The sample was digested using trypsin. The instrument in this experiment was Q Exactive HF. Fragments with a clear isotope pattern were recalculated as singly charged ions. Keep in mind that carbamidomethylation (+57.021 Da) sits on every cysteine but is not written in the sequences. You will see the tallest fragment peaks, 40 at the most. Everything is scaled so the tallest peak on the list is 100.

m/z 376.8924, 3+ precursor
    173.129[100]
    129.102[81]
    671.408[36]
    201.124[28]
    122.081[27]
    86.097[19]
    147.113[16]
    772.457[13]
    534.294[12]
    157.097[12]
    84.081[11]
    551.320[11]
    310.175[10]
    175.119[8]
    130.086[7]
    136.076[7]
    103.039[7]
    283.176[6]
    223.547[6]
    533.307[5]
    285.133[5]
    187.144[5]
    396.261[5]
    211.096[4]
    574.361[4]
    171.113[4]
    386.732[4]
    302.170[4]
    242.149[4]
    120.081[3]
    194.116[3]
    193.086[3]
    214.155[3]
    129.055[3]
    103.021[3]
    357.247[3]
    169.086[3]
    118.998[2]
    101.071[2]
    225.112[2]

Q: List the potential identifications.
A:
* GVSITPGKIEK, very strong, 99%

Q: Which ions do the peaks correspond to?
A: 84.08 is immonium K-17, 86.10 is immonium L/I, 129.10 is a2, 130.09 is y1-17, 147.11 is y1, 157.10 is b2, 283.18 is PGK internal, 302.17 is SIT internal, 386.73 is y7(2+), 396.26 is PGKI internal, 574.36 is y5, 671.41 is y6, 772.46 is y7